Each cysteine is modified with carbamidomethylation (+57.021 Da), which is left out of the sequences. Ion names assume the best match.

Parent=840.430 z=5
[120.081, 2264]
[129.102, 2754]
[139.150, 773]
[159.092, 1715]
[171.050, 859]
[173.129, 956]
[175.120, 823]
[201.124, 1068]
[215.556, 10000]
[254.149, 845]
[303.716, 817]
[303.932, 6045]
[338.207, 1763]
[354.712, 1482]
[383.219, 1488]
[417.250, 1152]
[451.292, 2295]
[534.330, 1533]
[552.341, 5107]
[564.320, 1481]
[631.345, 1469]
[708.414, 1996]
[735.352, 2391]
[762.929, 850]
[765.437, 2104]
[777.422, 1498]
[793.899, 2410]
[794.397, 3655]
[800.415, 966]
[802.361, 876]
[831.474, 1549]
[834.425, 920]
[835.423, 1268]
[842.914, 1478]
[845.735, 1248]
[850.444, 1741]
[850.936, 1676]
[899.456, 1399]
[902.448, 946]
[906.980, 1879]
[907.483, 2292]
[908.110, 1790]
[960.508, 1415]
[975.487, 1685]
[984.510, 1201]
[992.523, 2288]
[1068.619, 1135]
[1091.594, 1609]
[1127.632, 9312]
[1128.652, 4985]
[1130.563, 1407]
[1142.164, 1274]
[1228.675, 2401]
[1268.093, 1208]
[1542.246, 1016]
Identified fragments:
120.081 imm. F
159.092 imm. W
175.120 y1
354.712 y6^2
383.219 y7^2
708.414 y6
735.352 y13^2
765.437 y7
777.422 b6
842.914 y15^2
899.456 y16^2
908.110 y23^3
960.508 b9-H2O
1091.594 b10
Best hit: KYSVWIGGSILASLSTFQQM(ox)WISKPEYDEAGPSIVHR with an M+1 precursor
P(correct): 85%
Formula: C192H290N48O56S
Calculated mass: 4196.1041 Da
Intensity explained: 21%
Backbone bonds with an ion: 9 of 36
Measured neutral mass: 4197.114 Da (M+1 peak)
Order not fixed by the main ion series: K1-I6, G7-I10, L11-L14, S15-W21, S23-K24, P25-A30, P32-H36

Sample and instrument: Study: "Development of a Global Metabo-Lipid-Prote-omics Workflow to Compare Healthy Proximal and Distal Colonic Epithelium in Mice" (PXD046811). The sample under study is from Mus musculus. Experimental condition: genotype: wild type; health: healthy. The enzyme used for digestion was trypsin. Spectra were recorded on Q Exactive HF-X using HCD fragmentation.